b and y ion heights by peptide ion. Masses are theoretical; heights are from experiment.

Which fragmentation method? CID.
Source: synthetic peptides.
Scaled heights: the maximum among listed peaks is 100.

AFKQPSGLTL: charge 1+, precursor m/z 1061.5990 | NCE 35
475.266 : 19 b4
572.319 : 2 b5
587.340 : 100 y6
659.351 : 3 b6
715.398 : 17 y7
716.373 : 4 b7
829.457 : 39 b8
843.493 : 28 y8
930.504 : 36 b9
990.562 : 2 y9

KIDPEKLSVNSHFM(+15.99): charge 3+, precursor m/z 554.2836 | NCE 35
166.053 : 3 y1
225.594 : 3 y3(2+)
242.186 : 4 b2
313.122 : 13 y2
356.205 : 2 b6(2+)
357.213 : 34 b3
375.666 : 1 y6(2+)
412.747 : 5 b7(2+)
419.182 : 1 y7(2+)
450.181 : 8 y3
456.263 : 6 b8(2+)
475.724 : 6 y8(2+)
505.798 : 5 b9(2+)
537.213 : 13 y4
539.771 : 8 y9(2+)
583.309 : 10 b5
604.292 : 2 y10(2+)
606.335 : 1 b11(2+)
651.255 : 21 y5
652.819 : 100 y11(2+)
674.865 : 17 b12(2+)
710.332 : 83 y12(2+)
711.404 : 21 b6
748.399 : 31 b13(2+)
750.324 : 15 y6
766.874 : 95 y13(2+)
837.356 : 29 y7
950.440 : 10 y8
1078.535 : 1 y9

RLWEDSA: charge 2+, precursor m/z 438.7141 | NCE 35
177.087 : 20 y2
270.192 : 20 b2
292.114 : 20 y3
394.190 : 100 b6(2+)
421.157 : 60 y4
456.272 : 47 b3
585.314 : 60 b4
607.236 : 13 y5
700.341 : 53 b5
787.373 : 93 b6

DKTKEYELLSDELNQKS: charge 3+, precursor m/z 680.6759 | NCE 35
234.145 : 6 y2
244.129 : 4 b2
345.177 : 7 b3
359.690 : 1 y6(2+)
362.203 : 6 y3
383.193 : 2 b6(2+)
417.204 : 2 y7(2+)
447.714 : 6 b7(2+)
460.720 : 7 y8(2+)
473.272 : 6 b4
476.246 : 42 y4
504.256 : 21 b8(2+)
517.262 : 8 y9(2+)
560.798 : 54 b9(2+)
573.804 : 13 y10(2+)
589.330 : 29 y5
602.314 : 12 b5
604.314 : 39 b10(2+)
638.325 : 8 y11(2+)
661.827 : 14 b11(2+)
718.373 : 26 y6
719.857 : 12 y12(2+)
726.349 : 45 b12(2+)
765.378 : 19 b6
782.891 : 92 b13(2+)
784.378 : 19 y13(2+)
833.400 : 40 y7
839.912 : 52 b14(2+)
848.425 : 5 y14(2+)
894.420 : 31 b7
898.949 : 15 y15(2+)
903.941 : 89 b15(2+)
920.432 : 100 y8
967.989 : 25 b16(2+)
1007.504 : 21 b8
1033.516 : 23 y9
1120.589 : 14 b9
1146.600 : 4 y10
1207.620 : 2 b10
1322.647 : 1 b11

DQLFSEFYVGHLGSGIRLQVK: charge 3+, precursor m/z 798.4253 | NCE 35
244.093 : 7 b2
357.177 : 9 b3
479.296 : 1 y9(2+)
487.324 : 2 y4
504.245 : 2 b4
535.838 : 1 y10(2+)
591.277 : 1 b5
604.367 : 5 y11(2+)
632.878 : 12 y12(2+)
682.412 : 9 y13(2+)
720.320 : 2 b6
747.357 : 1 b13(2+)
756.509 : 2 y6
763.944 : 16 y14(2+)
790.873 : 1 b14(2+)
837.478 : 24 y15(2+)
867.388 : 1 b7
901.999 : 18 y16(2+)
945.515 : 81 y17(2+)
953.976 : 1 b17(2+)
957.584 : 2 y9
1010.518 : 7 b18(2+)
1019.049 : 100 y18(2+)
1030.452 : 1 b8
1070.668 : 1 y10
1074.547 : 2 b19(2+)
1075.591 : 62 y19(2+)
1124.081 : 3 b20(2+)
1129.520 : 1 b9

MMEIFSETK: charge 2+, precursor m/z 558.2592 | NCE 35
248.160 : 5 y2
263.088 : 24 b2
377.203 : 3 y3
392.131 : 25 b3
427.219 : 1 y7(2+)
464.235 : 18 y4
492.739 : 5 y8(2+)
505.215 : 15 b4
611.304 : 45 y5
652.283 : 7 b5
724.388 : 33 y6
739.315 : 2 b6
853.430 : 100 y7
868.358 : 3 b7
969.406 : 2 b8
984.471 : 19 y8

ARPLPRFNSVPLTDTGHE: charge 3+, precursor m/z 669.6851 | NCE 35
228.146 : 2 b2
285.119 : 7 y2
342.141 : 2 y3
346.222 : 1 b6(2+)
443.188 : 14 y4
476.777 : 1 b8(2+)
520.293 : 3 b9(2+)
558.215 : 2 y5
569.828 : 9 b10(2+)
618.354 : 2 b11(2+)
658.810 : 2 y12(2+)
659.263 : 2 y6
674.896 : 2 b12(2+)
725.420 : 6 b13(2+)
782.933 : 100 b14(2+)
785.386 : 3 y14(2+)
833.457 : 11 b15(2+)
838.505 : 4 b7
841.928 : 5 y15(2+)
861.968 : 86 b16(2+)
869.400 : 11 y8
890.455 : 21 y16(2+)
930.497 : 8 b17(2+)

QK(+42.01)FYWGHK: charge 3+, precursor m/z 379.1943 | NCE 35
142.589 : 2 y2(2+)
147.113 : 6 y1
171.100 : 4 y3(2+)
264.140 : 22 y4(2+)
284.172 : 5 y2
299.171 : 2 b2
305.155 : 1 b4(2+)
341.193 : 72 y3
345.672 : 54 y5(2+)
398.195 : 5 b5(2+)
419.206 : 100 y6(2+)
446.240 : 4 b3
495.235 : 33 b7(2+)
504.259 : 14 y7(2+)
527.273 : 40 y4
609.303 : 7 b4
690.336 : 2 y5

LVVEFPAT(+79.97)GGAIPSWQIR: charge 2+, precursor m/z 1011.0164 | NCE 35
416.262 : 2 y3
441.271 : 1 b4
588.339 : 4 b5
602.341 : 2 y4
668.824 : 1 y12(2+)
689.373 : 2 y5
717.350 : 4 y13(2+)
786.426 : 100 y6
790.885 : 10 y14(2+)
855.406 : 3 y15(2+)
899.510 : 11 y7
904.940 : 3 y16(2+)
970.547 : 3 y8
994.465 : 1 b9
1027.568 : 2 y9
1051.486 : 1 b10
1084.590 : 4 y10
1122.523 : 5 b11
1235.607 : 28 b12
1336.641 : 4 y12
1433.694 : 13 y13
1580.762 : 2 y14
1605.771 : 1 b15

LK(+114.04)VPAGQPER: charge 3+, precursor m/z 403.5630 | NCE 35
175.119 : 100 y1
201.111 : 70 y3(2+)
265.140 : 10 y4(2+)
276.679 : 7 b4(2+)
293.651 : 16 y5(2+)
304.162 : 14 y2
312.197 : 29 b5(2+)
329.169 : 1 y6(2+)
340.708 : 43 b6(2+)
356.229 : 37 b2
377.696 : 14 y7(2+)
427.230 : 29 y8(2+)
453.264 : 27 b8(2+)
455.298 : 42 b3
517.785 : 2 b9(2+)
529.273 : 6 y4
548.299 : 4 y9(2+)
552.350 : 3 b4
586.294 : 10 y5
623.388 : 69 b5
657.331 : 1 y6
680.409 : 25 b6
808.468 : 23 b7

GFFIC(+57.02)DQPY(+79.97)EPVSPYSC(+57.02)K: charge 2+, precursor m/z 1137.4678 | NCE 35
352.166 : 2 b3
394.175 : 5 y3
465.250 : 3 b4
557.239 : 2 y4
625.280 : 2 b5
654.292 : 26 y5
655.262 : 3 y10(2+)
703.789 : 2 y11(2+)
740.307 : 8 b6
741.324 : 69 y6
840.392 : 3 y7
868.366 : 24 b7
905.347 : 6 y14(2+)
937.445 : 63 y8
961.889 : 9 y15(2+)
965.419 : 2 b8
1035.423 : 4 y16(2+)
1066.487 : 12 y9
1108.957 : 5 y17(2+)
1208.448 : 6 b9
1309.517 : 4 y10
1337.491 : 38 b10
1406.570 : 100 y11
1434.544 : 1 b11
1533.612 : 56 b12
1534.628 : 16 y12
1620.644 : 17 b13
1649.655 : 8 y13
1809.686 : 5 y14
1880.760 : 3 b15

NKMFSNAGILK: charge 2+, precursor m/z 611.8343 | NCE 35
243.145 : 2 b2
260.197 : 10 y2
373.281 : 2 y3
374.186 : 24 b3
430.302 : 6 y4
482.239 : 1 b9(2+)
501.340 : 5 y5
521.254 : 20 b4
538.781 : 1 b10(2+)
554.813 : 37 y10(2+)
702.414 : 32 y7
722.329 : 3 b6
793.366 : 3 b7
849.483 : 100 y8
850.388 : 33 b8
963.472 : 16 b9
980.523 : 11 y9
1076.556 : 11 b10